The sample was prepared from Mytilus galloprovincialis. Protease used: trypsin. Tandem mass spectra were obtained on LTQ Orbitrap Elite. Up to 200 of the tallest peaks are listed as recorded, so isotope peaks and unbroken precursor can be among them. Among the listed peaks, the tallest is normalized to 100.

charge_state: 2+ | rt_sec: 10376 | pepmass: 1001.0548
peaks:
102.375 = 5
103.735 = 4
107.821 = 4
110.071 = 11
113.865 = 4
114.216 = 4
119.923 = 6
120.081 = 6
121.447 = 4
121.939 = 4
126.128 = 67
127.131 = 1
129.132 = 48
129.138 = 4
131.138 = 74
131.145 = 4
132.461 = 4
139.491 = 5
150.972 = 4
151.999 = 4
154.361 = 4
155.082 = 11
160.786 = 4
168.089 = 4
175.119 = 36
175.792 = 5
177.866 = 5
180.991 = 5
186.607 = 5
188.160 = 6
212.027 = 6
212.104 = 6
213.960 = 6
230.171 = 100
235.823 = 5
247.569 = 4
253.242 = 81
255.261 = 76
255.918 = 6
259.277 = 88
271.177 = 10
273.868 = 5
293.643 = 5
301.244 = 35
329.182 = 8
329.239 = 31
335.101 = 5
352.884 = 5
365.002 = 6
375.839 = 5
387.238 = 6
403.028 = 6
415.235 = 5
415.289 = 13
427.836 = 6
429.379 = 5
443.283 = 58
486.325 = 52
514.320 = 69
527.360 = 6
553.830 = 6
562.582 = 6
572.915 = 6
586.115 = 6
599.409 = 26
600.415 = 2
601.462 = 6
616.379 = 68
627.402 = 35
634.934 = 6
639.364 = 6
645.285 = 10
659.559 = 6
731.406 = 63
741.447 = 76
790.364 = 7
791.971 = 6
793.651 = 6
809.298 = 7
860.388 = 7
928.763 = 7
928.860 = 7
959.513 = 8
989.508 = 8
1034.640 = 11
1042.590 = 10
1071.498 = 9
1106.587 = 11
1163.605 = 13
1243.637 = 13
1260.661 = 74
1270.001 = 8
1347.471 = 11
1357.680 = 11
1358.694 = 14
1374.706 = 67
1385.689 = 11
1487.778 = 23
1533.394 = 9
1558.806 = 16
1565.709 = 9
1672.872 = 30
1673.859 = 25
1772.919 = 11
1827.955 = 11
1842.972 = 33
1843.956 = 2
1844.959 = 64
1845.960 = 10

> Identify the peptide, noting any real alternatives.
1) [+229.1629]-VNAINPGFIDDTNILR - 0.99

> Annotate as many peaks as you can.
imm F (120.081), reporter (126.128), reporter (127.131), reporter (129.132), reporter (129.138), reporter (131.138), reporter (131.145), internal PG (155.082), y1 (175.119), internal NP (212.104), cleaved tag (230.171), y2-NH3 (271.177), a1 (301.244), internal TNI (329.182), b1 (329.239), internal PGFI (415.235), a2 (415.289), b2 (443.283), a3 (486.325), b3 (514.320), a4 (599.409), a4 isotope (600.415), y5 (616.379), b4 (627.402), internal PGFIDD (645.285), y6 (731.406), b5 (741.447), y8 (959.513), b8 (1042.590), y9 (1106.587), y10 (1163.605), y11-NH3 (1243.637), y11 (1260.661), y12-NH3 (1357.680), y12-NH3 isotope (1358.694), y12 (1374.706), y13 (1487.778), y15 (1672.872)

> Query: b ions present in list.
b1, b2, b3, b4, b5 and b8.

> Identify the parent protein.
Uncharacterized protein (MGAL_10B088042, A0A8B6GNI1), residues 182 to 197 (other genes whose proteins hold it: 2).

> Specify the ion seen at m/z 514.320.
Peak m/z 514.320 -> b3: the first 3 residues (VNA), charge 1+.